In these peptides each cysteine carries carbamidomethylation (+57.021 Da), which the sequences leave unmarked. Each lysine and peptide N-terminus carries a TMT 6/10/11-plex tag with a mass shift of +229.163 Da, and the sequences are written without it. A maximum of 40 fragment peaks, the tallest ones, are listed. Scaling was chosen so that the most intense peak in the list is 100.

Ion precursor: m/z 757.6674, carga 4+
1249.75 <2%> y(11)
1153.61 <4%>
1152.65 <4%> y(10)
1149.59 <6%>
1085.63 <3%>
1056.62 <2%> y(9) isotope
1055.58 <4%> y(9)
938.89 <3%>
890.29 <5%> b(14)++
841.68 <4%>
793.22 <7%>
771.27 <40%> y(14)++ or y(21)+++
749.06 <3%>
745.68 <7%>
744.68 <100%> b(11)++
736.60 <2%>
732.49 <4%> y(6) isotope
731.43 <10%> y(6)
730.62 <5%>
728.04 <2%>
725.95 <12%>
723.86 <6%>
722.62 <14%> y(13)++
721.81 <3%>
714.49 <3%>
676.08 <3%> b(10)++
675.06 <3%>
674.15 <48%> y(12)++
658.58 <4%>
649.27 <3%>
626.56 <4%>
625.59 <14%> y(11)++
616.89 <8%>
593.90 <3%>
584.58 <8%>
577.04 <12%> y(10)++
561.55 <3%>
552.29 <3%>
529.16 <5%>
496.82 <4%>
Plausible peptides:
1) TEEQGIPRPLHPPPPPPVQPPQHPR [strong]
PTMs: only the fixed ones
Chemical formula: C135[13C]4H216N39[15N]O36
Monoisotopic mass: 3026.6405 Da
Bonds covered: 8 of 24
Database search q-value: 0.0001
Taxon: Homo sapiens
Measured neutral mass: 3026.640 Da

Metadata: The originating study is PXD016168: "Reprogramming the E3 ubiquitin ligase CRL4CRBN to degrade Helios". Sample: Homo sapiens. The sample: run type: fraction series; strain: Jurkat; material: cells; health: T-cell acute lymphoblastic leukemia cell line; time: 4 hours; tmt channels: vehicle (DMSO) x3, ALV1 1 µM, ALV2 1 µM; fraction: 10. Enzymatic digestion was performed using trypsin. Precursors were fragmented using CID; instrument: Orbitrap Fusion Lumos. Fragment m/z values are accurate only to about 0.5.